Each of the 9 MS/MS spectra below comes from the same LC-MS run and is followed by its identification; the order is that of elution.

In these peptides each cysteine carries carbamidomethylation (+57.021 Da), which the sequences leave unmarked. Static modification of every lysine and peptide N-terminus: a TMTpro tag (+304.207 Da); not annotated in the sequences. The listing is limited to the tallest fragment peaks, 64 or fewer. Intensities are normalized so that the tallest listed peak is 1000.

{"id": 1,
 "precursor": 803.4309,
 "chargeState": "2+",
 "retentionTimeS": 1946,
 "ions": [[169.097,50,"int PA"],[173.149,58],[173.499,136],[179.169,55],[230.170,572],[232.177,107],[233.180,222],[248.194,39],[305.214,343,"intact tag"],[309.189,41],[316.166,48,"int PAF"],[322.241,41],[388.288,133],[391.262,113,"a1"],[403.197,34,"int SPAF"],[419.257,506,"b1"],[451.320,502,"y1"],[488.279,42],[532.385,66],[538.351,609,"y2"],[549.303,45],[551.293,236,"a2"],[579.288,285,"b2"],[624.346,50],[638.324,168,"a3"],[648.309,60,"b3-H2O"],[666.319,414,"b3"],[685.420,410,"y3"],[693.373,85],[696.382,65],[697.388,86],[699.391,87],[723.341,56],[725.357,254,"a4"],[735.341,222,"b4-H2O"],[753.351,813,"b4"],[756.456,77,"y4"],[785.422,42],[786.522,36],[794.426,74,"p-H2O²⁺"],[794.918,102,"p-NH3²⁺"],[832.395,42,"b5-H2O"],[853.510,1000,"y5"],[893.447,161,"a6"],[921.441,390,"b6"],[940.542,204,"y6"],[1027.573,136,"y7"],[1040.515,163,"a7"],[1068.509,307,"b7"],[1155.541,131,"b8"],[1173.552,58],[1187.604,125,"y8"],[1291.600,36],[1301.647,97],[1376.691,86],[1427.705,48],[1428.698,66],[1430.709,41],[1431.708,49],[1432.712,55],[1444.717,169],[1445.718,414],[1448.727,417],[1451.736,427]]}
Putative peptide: NCSSPAFSK 99%
Mass error: -0.3 ppm
Intensity explained: 66%
Protein: Copine-1 (Cpne1, D4A1R8)
Taxon: Rattus norvegicus

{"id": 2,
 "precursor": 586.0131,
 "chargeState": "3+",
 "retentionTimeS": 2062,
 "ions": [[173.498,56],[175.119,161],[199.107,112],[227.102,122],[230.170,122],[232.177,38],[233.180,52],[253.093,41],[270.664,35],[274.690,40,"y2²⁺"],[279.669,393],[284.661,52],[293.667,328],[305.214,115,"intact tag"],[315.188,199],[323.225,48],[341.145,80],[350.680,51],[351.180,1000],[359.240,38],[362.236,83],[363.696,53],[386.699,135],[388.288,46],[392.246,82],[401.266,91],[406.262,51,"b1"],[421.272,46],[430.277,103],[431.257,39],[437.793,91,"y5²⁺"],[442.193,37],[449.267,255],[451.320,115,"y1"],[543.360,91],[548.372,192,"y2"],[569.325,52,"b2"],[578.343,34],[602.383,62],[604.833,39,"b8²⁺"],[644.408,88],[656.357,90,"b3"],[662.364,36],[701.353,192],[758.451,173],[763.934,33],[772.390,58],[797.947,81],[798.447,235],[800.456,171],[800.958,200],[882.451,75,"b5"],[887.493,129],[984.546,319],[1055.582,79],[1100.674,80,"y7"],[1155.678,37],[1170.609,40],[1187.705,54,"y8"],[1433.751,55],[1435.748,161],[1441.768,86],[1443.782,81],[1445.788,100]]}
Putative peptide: TYSPELGRPK 90%
Mass error: -0.1 ppm
Intensity explained: 13%

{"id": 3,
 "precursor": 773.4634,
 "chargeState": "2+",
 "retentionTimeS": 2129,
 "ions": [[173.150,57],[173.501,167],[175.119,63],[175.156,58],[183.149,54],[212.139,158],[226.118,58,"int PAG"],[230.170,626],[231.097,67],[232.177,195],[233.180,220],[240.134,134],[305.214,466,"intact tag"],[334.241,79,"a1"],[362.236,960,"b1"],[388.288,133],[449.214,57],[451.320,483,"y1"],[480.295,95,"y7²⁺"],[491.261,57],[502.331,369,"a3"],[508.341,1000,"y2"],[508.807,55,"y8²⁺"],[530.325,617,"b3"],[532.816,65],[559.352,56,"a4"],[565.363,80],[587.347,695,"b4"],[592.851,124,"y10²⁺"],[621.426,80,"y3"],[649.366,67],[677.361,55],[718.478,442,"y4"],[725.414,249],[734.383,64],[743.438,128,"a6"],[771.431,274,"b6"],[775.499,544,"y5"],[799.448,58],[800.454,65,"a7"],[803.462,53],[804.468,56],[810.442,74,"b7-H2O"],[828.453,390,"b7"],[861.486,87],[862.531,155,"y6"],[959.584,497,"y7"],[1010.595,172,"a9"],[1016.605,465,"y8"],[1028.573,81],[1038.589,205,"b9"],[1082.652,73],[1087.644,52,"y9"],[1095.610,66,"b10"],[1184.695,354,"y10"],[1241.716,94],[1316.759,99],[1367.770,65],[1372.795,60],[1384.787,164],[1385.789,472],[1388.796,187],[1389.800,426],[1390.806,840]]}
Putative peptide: GPAGPSGPIGK 99%
Mass error: -3.2 ppm
Intensity explained: 62%
Protein: Collagen alpha-2(I) chain (Col1a2, P02466)
Taxon: Rattus norvegicus

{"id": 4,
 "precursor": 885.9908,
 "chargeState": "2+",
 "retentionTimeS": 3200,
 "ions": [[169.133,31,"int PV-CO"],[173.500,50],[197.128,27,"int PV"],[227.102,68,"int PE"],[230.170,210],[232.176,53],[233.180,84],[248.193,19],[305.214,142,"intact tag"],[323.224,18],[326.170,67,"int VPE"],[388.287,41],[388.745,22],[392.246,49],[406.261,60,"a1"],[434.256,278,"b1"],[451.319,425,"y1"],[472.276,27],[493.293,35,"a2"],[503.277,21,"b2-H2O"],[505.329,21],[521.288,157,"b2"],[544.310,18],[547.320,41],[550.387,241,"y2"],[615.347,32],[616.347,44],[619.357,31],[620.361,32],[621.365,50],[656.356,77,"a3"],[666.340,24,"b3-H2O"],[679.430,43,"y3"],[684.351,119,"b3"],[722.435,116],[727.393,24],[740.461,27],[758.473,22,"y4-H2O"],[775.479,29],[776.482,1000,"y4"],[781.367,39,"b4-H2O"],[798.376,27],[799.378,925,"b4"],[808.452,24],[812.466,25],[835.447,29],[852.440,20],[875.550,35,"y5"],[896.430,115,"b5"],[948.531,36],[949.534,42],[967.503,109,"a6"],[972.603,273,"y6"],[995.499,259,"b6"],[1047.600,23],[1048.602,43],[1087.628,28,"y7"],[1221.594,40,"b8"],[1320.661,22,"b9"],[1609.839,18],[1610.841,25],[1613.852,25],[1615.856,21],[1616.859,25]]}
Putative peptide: ESYDPVPEVK 99%
Mass error: -1.5 ppm
Intensity explained: 77%
Protein: Hydroxysteroid dehydrogenase-like protein 2 (Hsdl2, Q4V8F9)
Taxon: Rattus norvegicus

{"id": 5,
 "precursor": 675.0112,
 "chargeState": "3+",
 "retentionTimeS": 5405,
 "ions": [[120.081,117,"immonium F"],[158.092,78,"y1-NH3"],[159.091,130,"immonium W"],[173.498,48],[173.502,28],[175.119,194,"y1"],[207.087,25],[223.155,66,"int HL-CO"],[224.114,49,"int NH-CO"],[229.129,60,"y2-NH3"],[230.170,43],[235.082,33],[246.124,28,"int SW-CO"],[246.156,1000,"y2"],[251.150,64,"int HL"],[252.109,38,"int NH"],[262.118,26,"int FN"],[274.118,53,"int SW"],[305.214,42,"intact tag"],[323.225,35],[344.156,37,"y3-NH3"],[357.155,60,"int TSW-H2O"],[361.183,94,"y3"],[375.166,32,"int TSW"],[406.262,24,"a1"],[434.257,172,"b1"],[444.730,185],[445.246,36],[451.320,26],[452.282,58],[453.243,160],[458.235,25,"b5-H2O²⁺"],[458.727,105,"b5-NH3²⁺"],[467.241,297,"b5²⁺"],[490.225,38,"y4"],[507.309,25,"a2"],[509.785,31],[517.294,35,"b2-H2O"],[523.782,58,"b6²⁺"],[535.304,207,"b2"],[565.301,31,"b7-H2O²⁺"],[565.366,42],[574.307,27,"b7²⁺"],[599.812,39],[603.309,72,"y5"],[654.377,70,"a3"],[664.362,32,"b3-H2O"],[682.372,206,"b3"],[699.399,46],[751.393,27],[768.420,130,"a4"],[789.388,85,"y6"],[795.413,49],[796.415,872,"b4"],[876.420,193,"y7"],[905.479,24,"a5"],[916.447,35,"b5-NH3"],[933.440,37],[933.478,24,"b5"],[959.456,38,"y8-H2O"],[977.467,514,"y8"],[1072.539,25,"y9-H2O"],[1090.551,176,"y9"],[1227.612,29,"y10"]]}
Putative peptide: ETFNHLTSWLEDAR 99%
Mass error: -0.7 ppm
Intensity explained: 86%

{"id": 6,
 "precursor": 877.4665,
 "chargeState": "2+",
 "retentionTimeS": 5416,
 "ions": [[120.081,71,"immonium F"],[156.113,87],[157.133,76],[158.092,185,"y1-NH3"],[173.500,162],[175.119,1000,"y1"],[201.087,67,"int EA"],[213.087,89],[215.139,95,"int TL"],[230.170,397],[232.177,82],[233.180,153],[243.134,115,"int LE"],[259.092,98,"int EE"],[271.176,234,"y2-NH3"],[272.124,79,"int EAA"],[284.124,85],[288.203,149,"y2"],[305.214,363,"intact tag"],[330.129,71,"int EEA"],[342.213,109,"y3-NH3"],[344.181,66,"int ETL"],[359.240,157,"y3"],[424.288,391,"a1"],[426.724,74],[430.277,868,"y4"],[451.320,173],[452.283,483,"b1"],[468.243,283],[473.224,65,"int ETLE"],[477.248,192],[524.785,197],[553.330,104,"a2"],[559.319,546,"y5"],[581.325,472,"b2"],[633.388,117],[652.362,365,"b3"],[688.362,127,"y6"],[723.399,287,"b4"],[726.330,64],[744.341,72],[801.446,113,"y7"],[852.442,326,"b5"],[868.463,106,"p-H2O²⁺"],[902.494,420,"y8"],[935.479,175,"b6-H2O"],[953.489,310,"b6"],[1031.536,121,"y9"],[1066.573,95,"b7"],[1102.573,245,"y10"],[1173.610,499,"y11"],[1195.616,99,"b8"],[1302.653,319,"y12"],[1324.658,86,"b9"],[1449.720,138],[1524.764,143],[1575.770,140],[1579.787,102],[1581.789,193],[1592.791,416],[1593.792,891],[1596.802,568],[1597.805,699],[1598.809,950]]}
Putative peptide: FEAAETLEEAALR 99%
Mass error: -2.0 ppm
Intensity explained: 59%

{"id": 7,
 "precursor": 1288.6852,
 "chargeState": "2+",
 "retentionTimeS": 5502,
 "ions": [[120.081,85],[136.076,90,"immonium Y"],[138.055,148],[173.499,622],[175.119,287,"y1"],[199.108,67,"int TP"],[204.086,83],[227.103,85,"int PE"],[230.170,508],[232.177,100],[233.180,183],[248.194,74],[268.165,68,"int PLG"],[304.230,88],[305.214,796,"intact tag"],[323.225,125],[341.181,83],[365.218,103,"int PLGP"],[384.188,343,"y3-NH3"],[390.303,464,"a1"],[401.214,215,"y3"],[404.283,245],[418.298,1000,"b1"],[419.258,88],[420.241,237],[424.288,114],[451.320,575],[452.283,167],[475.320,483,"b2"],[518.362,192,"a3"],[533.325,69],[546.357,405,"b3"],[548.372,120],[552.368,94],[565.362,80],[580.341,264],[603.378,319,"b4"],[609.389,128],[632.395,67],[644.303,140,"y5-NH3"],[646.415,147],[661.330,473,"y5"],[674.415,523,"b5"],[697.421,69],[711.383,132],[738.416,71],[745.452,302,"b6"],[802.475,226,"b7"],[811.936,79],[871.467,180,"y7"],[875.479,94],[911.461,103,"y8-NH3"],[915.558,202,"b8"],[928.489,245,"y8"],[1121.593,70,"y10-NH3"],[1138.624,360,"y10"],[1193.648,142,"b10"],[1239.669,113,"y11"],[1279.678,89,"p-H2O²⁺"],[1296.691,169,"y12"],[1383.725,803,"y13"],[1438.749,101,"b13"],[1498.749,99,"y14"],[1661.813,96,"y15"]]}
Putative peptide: LGAGAAGLYDSGTPLGPLPYPER 99%
Mass error: -1.9 ppm
Intensity explained: 65%

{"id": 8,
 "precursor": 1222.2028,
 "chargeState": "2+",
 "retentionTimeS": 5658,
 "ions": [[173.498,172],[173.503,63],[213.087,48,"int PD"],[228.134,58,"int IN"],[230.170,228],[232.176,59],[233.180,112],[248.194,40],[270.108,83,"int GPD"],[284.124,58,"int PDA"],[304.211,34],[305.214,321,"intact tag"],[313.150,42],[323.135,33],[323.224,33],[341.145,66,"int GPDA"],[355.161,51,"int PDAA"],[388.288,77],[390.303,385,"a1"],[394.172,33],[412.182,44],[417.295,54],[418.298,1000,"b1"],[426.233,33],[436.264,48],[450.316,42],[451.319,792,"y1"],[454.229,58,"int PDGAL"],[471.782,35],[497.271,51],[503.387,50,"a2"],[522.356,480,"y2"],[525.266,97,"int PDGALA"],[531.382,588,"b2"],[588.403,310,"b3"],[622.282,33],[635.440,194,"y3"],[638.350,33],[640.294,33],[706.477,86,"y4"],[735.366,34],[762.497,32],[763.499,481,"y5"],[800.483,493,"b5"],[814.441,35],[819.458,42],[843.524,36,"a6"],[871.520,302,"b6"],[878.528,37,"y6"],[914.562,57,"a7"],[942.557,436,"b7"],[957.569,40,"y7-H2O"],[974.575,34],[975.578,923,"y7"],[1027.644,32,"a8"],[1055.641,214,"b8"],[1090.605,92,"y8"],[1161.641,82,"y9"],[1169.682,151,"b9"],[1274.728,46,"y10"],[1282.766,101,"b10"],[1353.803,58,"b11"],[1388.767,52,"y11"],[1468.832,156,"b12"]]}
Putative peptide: LLGPDAAINLADPDGALAK 99%
Mass error: -2.8 ppm
Intensity explained: 85%
Protein: Dynactin subunit 2 (Dctn2, Q6AYH5)
Taxon: Rattus norvegicus

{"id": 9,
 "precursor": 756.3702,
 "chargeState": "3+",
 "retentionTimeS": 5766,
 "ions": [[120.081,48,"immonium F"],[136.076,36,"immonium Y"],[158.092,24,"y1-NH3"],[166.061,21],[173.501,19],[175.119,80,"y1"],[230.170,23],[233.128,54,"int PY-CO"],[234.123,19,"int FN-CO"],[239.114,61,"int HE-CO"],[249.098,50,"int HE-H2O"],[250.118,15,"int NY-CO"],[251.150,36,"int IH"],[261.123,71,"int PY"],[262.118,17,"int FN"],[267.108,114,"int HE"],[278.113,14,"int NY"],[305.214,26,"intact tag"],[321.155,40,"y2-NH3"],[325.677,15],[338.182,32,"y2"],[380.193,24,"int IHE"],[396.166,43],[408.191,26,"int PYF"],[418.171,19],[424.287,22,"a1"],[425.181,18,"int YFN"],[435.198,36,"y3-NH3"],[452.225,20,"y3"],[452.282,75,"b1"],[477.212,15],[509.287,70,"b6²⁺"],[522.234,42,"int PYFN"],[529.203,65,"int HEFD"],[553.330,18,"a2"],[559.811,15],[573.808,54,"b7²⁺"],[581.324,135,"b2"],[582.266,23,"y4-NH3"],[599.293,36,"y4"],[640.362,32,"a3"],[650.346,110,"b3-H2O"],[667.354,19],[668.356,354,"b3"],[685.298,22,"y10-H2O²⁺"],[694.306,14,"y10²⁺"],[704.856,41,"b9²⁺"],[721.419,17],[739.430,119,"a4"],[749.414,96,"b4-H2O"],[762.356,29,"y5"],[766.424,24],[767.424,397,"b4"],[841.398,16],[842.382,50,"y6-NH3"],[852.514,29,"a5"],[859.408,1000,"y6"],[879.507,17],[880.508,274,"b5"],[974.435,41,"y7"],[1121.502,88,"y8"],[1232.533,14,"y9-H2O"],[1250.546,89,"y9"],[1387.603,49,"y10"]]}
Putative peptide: FESVIHEFDPYFNYR 99%
Mass error: -5.8 ppm
Intensity explained: 94%
Protein: Dolichyl-diphosphooligosaccharide--protein glycosyltransferase subunit STT3A (Stt3a, A0A8I6AND0)
Taxon: Rattus norvegicus

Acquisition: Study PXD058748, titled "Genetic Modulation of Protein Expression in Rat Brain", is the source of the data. Origin (species): Rattus norvegicus. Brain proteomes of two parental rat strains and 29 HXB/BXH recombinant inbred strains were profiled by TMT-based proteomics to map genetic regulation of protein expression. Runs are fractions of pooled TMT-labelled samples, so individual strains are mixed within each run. Recorded for this sample: material: whole brain. Digestion protease: trypsin. Acquisition details: instrument Orbitrap Fusion, fragmentation HCD.